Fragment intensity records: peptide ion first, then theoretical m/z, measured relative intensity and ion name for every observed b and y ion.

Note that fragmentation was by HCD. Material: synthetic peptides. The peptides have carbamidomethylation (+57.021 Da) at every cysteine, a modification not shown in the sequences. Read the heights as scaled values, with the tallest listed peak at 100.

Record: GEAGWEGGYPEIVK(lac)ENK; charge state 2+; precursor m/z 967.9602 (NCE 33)
147.1128 6 y1
187.0713 18 b2
258.1085 12 b3
261.1557 12 y2
315.1299 7 b4
390.1983 8 y3
501.2092 8 b5
590.3144 52 y4
630.2518 8 b6
689.3828 33 y5
802.4669 13 y6
907.3581 4 b9
931.5095 5 y7
1028.5623 100 y8
1191.6256 11 y9
1248.6471 12 y10
1305.6685 47 y11
1434.7111 29 y12

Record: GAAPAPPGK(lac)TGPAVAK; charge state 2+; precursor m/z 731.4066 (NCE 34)
129.0659 5 b2
147.1128 7 y1
200.1030 5 b3
218.1499 10 y2
297.1557 12 b4
317.2183 2 y3
368.1928 7 b5
388.2554 1 y4
465.2456 1 b6
485.3082 3 y5
499.2875 12 y10++
542.3297 4 y6
547.8138 100 y11++
583.3324 1 y12++
631.8588 3 y13++
643.3774 5 y7
667.3774 1 y14++
843.4935 2 y8
900.5149 6 y9
997.5677 18 y10
1094.6205 43 y11
1165.6576 5 y12
1262.7103 4 y13

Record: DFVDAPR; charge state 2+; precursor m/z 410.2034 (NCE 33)
175.1190 29 y1
263.1026 25 b2
272.1717 14 y2
343.2088 100 y3
458.2358 77 y4
557.3042 67 y5

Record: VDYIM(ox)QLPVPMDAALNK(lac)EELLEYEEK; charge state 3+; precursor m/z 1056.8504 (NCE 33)
147.1128 27 y1
215.1026 11 b2
276.1554 46 y2
378.1660 55 b3
405.1980 40 y3
491.2500 27 b4
568.2613 100 y4
638.2854 27 b5
691.3403 7 y10++
697.3039 96 y5
748.3618 9 y11++
766.3440 62 b6
810.3880 74 y6
879.4280 100 b7
923.4720 41 y7
976.4808 12 b8
1047.5010 26 y17++
1052.5146 50 y8
1075.5492 59 b9
1181.5573 91 y9
1381.6733 41 y10
1382.6766 32 b23++
1495.7162 62 y11
1608.8003 23 y12
1679.8374 12 y13

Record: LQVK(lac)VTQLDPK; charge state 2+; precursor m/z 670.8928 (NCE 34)
147.1128 10 y1
242.1499 91 b2
244.1656 100 y2
341.2183 17 b3
351.1951 1 y6++
359.1925 8 y3
472.2766 7 y4
500.7873 2 y8++
541.3344 9 b4
550.3215 3 y9++
600.3351 7 y5
640.4028 2 b5
701.3828 34 y6
741.4505 5 b6
800.4512 36 y7
869.5091 1 b7
1000.5673 38 y8
1099.6357 46 y9

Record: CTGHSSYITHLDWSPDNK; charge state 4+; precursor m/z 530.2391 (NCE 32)
147.1128 33 y1
228.5866 19 b4++
237.1214 31 y4++
261.1557 100 y2
262.0856 6 b2
272.1026 6 b5++
280.6374 2 y5++
315.6187 1 b6++
319.1071 1 b3
373.6770 1 y6++
376.1827 22 y3
382.1662 12 b10+++
397.1503 7 b7++
431.1905 1 y7++
456.1660 25 b4
458.2032 20 b12+++
473.2354 98 y4
543.1980 4 b5
556.2620 14 y9++
560.2675 28 y5
572.7457 2 b10++
600.6165 3 y15+++
606.7858 14 y10++
619.6236 10 y16+++
629.2877 12 b11++
630.2300 1 b6
653.3062 4 y17+++
663.3279 11 y11++
686.8011 26 b12++
744.8595 8 y12++
746.3468 26 y6
779.8408 4 b13++
788.3755 2 y13++
793.2933 9 b7
823.3568 20 b14++
831.8915 12 y14++
861.3737 21 y7
900.4210 3 y15++
906.3774 3 b8
974.4578 22 y8
1007.4251 8 b9
1111.5167 1 y9
1212.5643 4 y10
1257.5681 1 b11
1372.5950 1 b12

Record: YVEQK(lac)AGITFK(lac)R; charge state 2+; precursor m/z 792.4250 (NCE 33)
175.1190 20 y1
263.1390 29 b2
375.2350 8 y2
392.1816 10 b3
520.2402 5 b4
522.3035 11 y3
623.3511 41 y4
720.3563 5 b5
736.4352 12 y5
793.4567 80 y6
864.4938 100 y7
1064.6099 53 y8
1192.6685 30 y9
1321.7111 41 y10
1420.7794 2 y11

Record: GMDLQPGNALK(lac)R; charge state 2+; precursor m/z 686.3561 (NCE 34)
175.1190 7 y1
189.0692 7 b2
304.0962 31 b3
375.2350 3 y2
414.2403 3 y7++
417.1802 5 b4
488.3191 2 y3
545.2388 1 b5
559.3562 2 y4
673.3992 1 y5
730.4206 5 y6
827.4734 100 y7
955.5320 11 y8
1068.6160 2 y9
1183.6429 2 y10

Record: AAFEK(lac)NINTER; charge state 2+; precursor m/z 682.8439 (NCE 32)
143.0815 28 b2
175.1190 46 y1
290.1499 19 b3
304.1616 19 y2
405.2092 18 y3
419.1925 20 b4
473.7513 8 y7++
519.2521 69 y4
538.2725 8 y8++
611.8068 8 y9++
619.3086 9 b5
632.3362 37 y5
733.3515 1 b6
746.3792 100 y6
846.4356 1 b7
946.4952 62 y7
960.4785 3 b8
1075.5378 54 y8
1222.6062 17 y9
1293.6433 3 y10

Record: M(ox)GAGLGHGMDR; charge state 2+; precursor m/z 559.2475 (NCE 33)
175.1190 100 y1
205.0641 32 b2
333.1227 27 b4
478.2079 26 y4
485.7298 25 y10++
672.2882 92 y6
842.3937 59 y8

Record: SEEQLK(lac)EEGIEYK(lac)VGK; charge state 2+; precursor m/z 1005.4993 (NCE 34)
147.1128 59 y1
204.1343 100 y2
217.0819 96 b2
303.2027 74 y3
346.1245 75 b3
474.1831 44 b4
503.3188 75 y4
587.2672 36 b5
666.3821 54 y5
787.3832 13 b6
795.4247 42 y6
908.5088 12 y7
965.5302 48 y8
1094.5729 38 y9
1223.6154 57 y10
1423.7314 38 y11
1536.8156 11 y12

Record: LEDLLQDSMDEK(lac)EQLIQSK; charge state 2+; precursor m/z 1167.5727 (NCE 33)
147.1128 18 y1
234.1448 15 y2
243.1339 31 b2
358.1609 100 b3
471.2449 29 b4
475.2875 22 y4
584.3290 18 b5
588.3715 26 y5
1174.6313 16 y9
1622.7578 17 y13

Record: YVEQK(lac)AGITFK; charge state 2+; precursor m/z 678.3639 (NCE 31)
147.1128 100 y1
263.1390 93 b2
294.1812 46 y2
318.6894 1 y6++
392.1816 20 b3
395.2289 72 y3
418.7475 7 y7++
482.7767 8 y8++
508.3130 12 y4
520.2402 7 b4
547.2980 6 y9++
565.3344 84 y5
636.3715 92 y6
720.3563 8 b5
791.3934 1 b6
836.4876 46 y7
848.4149 4 b7
961.4989 1 b8
964.5462 35 y8
1093.5887 94 y9
1192.6572 9 y10
1209.6150 3 b10

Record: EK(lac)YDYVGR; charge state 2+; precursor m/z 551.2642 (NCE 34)
175.1190 19 y1
232.1404 26 y2
330.1660 11 b2
331.2088 17 y3
486.7429 1 y7++
494.2722 54 y4
609.2991 52 y5
772.3624 100 y6
972.4785 3 y7